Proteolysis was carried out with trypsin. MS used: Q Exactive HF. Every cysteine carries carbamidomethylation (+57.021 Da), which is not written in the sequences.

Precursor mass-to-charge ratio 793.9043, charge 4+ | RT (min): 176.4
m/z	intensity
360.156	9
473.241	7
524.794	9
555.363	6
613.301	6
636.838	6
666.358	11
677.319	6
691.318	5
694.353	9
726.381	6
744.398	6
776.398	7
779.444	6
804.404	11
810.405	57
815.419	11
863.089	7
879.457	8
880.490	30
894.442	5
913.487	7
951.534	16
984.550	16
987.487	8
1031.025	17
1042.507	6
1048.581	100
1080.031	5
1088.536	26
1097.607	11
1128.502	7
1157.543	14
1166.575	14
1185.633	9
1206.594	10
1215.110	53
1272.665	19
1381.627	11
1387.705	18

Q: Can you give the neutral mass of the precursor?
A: 3171.588 Da = 4 × (m/z − 1.00728).

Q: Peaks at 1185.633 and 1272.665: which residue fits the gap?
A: The interval measures 87.032 and matches serine (S), residue mass 87.032.

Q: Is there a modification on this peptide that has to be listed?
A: Yes. Reportable: deamidation on N18.

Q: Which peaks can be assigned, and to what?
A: 360.156 int PFD; 473.241 b4; 524.794 y9(2+); 636.838 y11(2+); 666.358 y5; 694.353 y12(2+); 726.381 b7-18; 744.398 b7; 779.444 y6; 810.405 y22(3+); 815.419 y14(2+); 863.089 y24(3+); 879.457 y15(2+); 880.490 y7; 951.534 y8; 987.487 y17(2+); 1031.025 y18(2+); 1048.581 y9; 1080.031 y19-17(2+); 1088.536 y19(2+); 1166.575 y21(2+); 1185.633 y10; 1206.594 y22-17(2+); 1215.110 y22(2+); 1272.665 y11; 1387.705 y12

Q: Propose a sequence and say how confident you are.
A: LPFDLGTPGVDSSEKLEN(deam)SHPATLYQTVR (very strong, 99%)

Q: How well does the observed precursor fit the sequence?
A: From the calculated m/z, 793.9004, an error of +4.9 ppm follows.

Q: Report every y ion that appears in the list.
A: y5, y6, y7, y8, y9, y10, y11, y12, y14, y15, y17, y18, y19, y21, y22 and y24.

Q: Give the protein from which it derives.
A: Rhoptry kinase family protein ROP44 (Incomplete catalytic triad) (BN1205_058730, A0A0F7UPE8, Toxoplasma gondii), residues 180 to 208; it is shared, with other genes numbering 2.

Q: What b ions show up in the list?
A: b4 and b7.